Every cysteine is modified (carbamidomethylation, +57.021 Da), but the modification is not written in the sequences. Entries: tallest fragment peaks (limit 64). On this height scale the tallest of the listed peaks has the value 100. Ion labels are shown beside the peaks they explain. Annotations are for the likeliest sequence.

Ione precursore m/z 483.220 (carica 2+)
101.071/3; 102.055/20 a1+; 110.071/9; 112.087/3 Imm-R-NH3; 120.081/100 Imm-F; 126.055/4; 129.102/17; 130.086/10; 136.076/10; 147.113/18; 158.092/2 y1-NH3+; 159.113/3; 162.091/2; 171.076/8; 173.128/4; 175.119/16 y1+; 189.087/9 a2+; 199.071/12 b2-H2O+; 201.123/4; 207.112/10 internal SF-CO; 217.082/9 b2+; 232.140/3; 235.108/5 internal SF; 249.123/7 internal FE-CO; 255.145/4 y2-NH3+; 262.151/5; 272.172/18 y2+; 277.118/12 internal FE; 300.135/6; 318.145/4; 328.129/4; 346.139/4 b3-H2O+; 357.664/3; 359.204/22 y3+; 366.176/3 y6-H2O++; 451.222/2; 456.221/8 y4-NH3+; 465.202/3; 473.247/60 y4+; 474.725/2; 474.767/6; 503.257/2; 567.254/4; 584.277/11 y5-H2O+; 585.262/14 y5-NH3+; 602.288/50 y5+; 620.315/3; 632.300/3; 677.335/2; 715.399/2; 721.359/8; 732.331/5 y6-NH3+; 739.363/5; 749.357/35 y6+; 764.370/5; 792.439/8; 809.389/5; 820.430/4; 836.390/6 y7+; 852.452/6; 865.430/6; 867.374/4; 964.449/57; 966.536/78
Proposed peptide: ESFENSPR
Confidence: almost certain, 99%
PTMs: none
Chemical formula: C40H60N12O16
Monoisotopic mass: 964.4250 Da
Bond coverage: 7 of 7
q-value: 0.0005
Neutral mass: 964.425 Da
Residues the ladder does not order: none

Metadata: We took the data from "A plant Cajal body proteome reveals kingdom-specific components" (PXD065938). In terms of species, the sample is from Nicotiana benthamiana. Sample details: material: leaf nuclear fractions and isolated Cajal bodies; extract: fluorescence-activated sorted nuclei and particles, crosslink reversed; method: label-free, Orbitrap Exploris 480, top20 HCD; pooled peak list. Digestion enzyme: trypsin. Where isotope peaks gave a fragment's charge, it was converted to its singly charged m/z.